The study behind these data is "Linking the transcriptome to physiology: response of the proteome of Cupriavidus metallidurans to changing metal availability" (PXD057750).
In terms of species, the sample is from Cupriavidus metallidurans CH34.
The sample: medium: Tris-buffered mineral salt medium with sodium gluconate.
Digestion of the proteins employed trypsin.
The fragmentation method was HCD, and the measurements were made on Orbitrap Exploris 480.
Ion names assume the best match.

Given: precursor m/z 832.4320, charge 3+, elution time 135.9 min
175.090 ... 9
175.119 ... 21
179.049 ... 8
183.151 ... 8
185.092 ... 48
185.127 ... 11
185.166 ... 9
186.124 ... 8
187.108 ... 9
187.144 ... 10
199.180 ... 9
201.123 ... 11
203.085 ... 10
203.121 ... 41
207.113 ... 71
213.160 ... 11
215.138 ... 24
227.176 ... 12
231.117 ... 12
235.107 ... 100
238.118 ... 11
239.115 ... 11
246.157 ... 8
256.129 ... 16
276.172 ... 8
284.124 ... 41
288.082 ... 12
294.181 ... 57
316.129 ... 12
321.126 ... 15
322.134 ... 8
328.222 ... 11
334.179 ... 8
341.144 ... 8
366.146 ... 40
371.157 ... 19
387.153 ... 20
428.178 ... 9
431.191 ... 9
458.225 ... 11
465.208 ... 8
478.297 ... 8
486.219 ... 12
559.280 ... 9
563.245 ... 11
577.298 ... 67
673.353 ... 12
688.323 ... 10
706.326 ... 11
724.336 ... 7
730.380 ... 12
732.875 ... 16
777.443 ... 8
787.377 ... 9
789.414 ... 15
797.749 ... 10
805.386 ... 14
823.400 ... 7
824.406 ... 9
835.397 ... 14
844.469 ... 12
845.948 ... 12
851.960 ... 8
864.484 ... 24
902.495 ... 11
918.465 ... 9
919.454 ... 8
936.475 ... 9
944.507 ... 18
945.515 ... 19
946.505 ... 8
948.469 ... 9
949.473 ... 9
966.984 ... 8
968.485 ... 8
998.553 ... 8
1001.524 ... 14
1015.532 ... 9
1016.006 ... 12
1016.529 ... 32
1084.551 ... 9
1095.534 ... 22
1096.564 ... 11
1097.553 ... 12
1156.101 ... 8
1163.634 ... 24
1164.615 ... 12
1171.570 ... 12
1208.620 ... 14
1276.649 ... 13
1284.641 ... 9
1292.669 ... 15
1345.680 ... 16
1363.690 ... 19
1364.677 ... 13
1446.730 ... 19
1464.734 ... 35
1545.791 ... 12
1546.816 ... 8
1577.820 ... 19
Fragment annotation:
- 294.181: y(2)
- 478.297: y(4)
- 777.443: y(7)
- 864.484: y(8)
- 1276.649: y(12)
- 1363.690: y(13)
- 1464.734: y(14)
- 732.875: y(14)++
- 1577.820: y(15)
- 789.414: y(15)++
- 845.948: y(16)++
- 902.495: y(17)++
- 1156.101: y(22)++
- 185.092: b(2)
- 256.129: b(3)
- 371.157: b(4)
- 428.178: b(5)
- 805.386: b(8)
- 918.465: b(9)
- 276.172: y(2)-H2O
- 1345.680: y(13)-H2O
- 673.353: y(13)-H2O++
- 1446.730: y(14)-H2O
- 944.507: y(18)-NH3++
- 238.118: b(3)-H2O
- 284.124: int(PAD)
- 328.222: int(TLL)
- 341.144: int(PADG)
Candidate sequences:
1. SPADGYTLLLTSSSTHSGIEALFK (confidence 90%)
Precursor mass error: +6.0 ppm | Intensity explained: 32% | Cleavages seen: 14 of 23 | Protein match: Extra-cytoplasmic solute receptor protein (bug, Q1LFI6) | Protein's organism: Cupriavidus metallidurans | Order not fixed by the main ion series: S1-P2, Y6-T7, S13-H16, G18-E20, A21-L22, F23-K24
Another precursor seems to contribute: YAMVVDDGVVTHLFIEEPGEFK, 3+, precursor 832.41. Ions: b(2) 235.107, b(3) 366.146, y(5) 577.298, y(8) 948.469, y(9) 1095.534, y(10) 1208.620, y(13) 1545.791